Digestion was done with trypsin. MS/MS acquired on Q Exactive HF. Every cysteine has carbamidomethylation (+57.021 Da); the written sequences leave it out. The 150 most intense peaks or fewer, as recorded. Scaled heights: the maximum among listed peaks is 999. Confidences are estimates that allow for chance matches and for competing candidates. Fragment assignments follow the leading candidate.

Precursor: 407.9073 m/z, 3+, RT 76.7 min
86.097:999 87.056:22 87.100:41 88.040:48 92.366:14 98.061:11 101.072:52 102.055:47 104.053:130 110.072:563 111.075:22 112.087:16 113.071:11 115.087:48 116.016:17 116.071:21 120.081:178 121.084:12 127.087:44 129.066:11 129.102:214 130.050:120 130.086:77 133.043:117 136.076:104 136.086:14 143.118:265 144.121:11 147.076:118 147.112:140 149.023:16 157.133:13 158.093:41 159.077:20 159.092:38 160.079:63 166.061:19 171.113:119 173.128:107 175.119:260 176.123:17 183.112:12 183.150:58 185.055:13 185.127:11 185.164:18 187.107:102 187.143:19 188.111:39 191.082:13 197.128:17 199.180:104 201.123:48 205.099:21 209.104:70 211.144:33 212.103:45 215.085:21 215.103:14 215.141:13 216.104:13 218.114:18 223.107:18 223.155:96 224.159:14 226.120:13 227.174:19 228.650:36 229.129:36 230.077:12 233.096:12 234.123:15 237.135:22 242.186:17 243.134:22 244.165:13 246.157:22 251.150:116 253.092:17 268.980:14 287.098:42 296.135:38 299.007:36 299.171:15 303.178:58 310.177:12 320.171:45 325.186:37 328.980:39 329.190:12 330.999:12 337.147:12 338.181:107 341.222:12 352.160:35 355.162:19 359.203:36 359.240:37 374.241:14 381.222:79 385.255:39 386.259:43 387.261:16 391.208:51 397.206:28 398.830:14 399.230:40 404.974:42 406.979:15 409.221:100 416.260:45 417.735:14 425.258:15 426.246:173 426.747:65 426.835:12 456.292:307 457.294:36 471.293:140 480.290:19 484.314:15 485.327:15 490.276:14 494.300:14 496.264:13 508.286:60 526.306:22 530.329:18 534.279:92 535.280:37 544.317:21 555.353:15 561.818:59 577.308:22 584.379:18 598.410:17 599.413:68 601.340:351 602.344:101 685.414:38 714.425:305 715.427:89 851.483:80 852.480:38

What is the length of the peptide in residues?
12 residues in total.

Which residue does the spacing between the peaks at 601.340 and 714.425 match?
Gap: 113.085 | Match: leucine or isoleucine (L/I) | Residue mass: 113.084

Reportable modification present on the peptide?
No.

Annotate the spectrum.
175.119 y1 +R
246.157 y2 +A
303.178 y3 +G
416.260 y4 +L
544.317 y5 +Q
601.340 y6 +G
714.425 y7 +L
851.483 y8 +H
426.246 y8 2+
526.306 y10 2+ +SL
561.818 y11 2+ +A
171.113 b2 +VA
508.286 b5 +SLH
158.093 y1-NH3
229.129 y2-NH3
399.230 y4-NH3
417.735 y8-NH3 2+
490.276 b5-H2O
143.118 a2
480.290 a5
129.066 GA internal
159.077 AS internal
173.128 SL-CO internal
183.112 SL-H2O internal
201.123 SL internal
223.155 LH-CO internal
251.150 LH internal
299.171 LGQ internal
320.171 SLH-H2O internal
338.181 SLH internal
409.221 ASLH internal
86.097 L/I immonium
101.072 Q immonium
110.072 H immonium
112.087 R-NH3 immonium
87.100 L/I immonium isotope
111.075 H immonium isotope
144.121 a2 isotope
176.123 y1 isotope
224.159 LH-CO internal isotope
426.747 y8 2+ isotope
602.344 y6 isotope
715.427 y7 isotope
852.480 y8 isotope

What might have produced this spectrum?
1. VASLHLGQLGAR, probability 0.99

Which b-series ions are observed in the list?
b2 and b5.

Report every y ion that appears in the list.
y1, y2, y3, y4, y5, y6, y7, y8, y10 and y11.

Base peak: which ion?
m/z 86.097 = L/I immonium; the immonium ion of leucine or isoleucine.